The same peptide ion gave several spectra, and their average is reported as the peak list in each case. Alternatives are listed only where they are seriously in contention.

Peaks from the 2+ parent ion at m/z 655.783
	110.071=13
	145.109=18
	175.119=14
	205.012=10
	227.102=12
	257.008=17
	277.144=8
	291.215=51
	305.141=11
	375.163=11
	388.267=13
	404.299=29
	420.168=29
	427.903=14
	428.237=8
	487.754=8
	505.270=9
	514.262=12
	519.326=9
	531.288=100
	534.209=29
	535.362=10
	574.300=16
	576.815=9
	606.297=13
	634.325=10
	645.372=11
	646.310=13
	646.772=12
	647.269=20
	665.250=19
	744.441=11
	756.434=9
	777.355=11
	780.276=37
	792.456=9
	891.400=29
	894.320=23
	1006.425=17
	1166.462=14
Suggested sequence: (+144.10)-C(+57.02)DNMDNLER
Reliability: 99%
Mods: an iTRAQ 4-plex tag on the N-terminus and carbamidomethylation on C1; Formula: C47[13C]3H83N16[15N]O20S2; Share of listed intensity explained: 56%; Backbone bonds with an ion: 7 of 8
Peak labels: {"145.11": "whole tag", "175.12": "y1", "277.14": "a1", "305.14": "b1", "420.17": "b2", "514.26": "y4-NH3", "531.29": "y4", "534.21": "b3", "646.31": "y5", "646.77": "prec-H2O++", "647.27": "prec-NH3++", "665.25": "b4", "777.36": "y6", "780.28": "b5", "891.40": "y7", "894.32": "b6", "1006.43": "y8"}

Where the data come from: Sampled organism(s): Plasmodium falciparum. The fragments were produced by HCD.